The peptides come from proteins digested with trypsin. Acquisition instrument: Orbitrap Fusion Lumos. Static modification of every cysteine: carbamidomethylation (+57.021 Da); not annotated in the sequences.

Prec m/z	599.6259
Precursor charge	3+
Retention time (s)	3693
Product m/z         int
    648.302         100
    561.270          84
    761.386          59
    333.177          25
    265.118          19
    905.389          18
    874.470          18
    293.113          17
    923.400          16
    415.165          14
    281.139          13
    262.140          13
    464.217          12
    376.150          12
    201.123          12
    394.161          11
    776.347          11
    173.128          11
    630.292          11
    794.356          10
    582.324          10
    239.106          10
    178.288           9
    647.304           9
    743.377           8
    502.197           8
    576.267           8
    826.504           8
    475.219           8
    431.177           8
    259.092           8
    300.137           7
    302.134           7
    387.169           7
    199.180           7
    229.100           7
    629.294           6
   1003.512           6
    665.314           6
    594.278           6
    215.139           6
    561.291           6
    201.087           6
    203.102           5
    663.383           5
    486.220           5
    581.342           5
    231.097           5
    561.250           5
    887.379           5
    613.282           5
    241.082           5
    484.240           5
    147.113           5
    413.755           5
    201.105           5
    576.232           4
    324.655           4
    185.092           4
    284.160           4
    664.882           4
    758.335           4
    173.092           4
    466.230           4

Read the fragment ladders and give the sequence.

The precursor at m/z 599.6259, charge 3+, has a neutral mass of 1795.856 Da.

y series, read from the C-terminus, starting from water plus a proton (19.018):
y1 147.113: +128.095 = K
y2 262.140: +115.027 = D
y3 333.177: +71.037 = A
y4 464.217: +131.040 = M
y5 561.270: +97.053 = P
y6 648.302: +87.032 = S
y7 761.386: +113.084 = L/I
y8 874.470: +113.084 = L/I
y9 1003.512: +129.042 = E
Interval from the last y ion to the full peptide (MH+): 793.35 = a gap (residues unknown)

b series read N-terminus first; origin at a proton (1.007):
b2 293.113: +292.106 = a gap, perhaps E + Y
b3 394.161: +101.048 = T
b5 594.278: +200.117 = a gap, perhaps L/I + S, or T + V
b6 665.314: +71.036 = A
b7 794.356: +129.042 = E
b8 923.400: +129.044 = E

From these steps alone: <292.106>T<200.117>AEELLSPMADK. L is written for L/I.

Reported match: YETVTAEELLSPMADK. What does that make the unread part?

292.106 = YE (calculated 292.106)
200.117 = VT (calculated 200.116)
The peptide's calculated mass is 1795.855 Da.

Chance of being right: 99%
Fragment ions: 147.11 (y1), 173.09 (int. TA), 173.13 (int. TV-CO), 185.09 (int. SP), 201.09 (int. AE), 201.11 (int. PM-CO), 201.12 (int. TV), 203.10 (int. ET-CO), 229.10 (int. PM), 231.10 (int. ET), 241.08 (int. EE-H2O), 259.09 (int. EE), 262.14 (y2), 265.12 (a2), 281.14 (y5²⁺), 293.11 (b2), 300.14 (int. PMA), 302.13 (int. TAE), 324.66 (y6²⁺), 333.18 (y3), 376.15 (b3-H2O), 387.17 (int. SPMA), 394.16 (b3), 415.17 (int. PMAD), 431.18 (int. TAEE), 464.22 (y4), 475.22 (b4-H2O), 561.27 (y5), 576.27 (b5-H2O), 594.28 (b5), 630.29 (y6-H2O), 647.30 (b6-H2O), 648.30 (y6), 665.31 (b6), 743.38 (y7-H2O), 761.39 (y7), 776.35 (b7-H2O), 794.36 (b7), 874.47 (y8), 905.39 (b8-H2O), 923.40 (b8), 1003.51 (y9)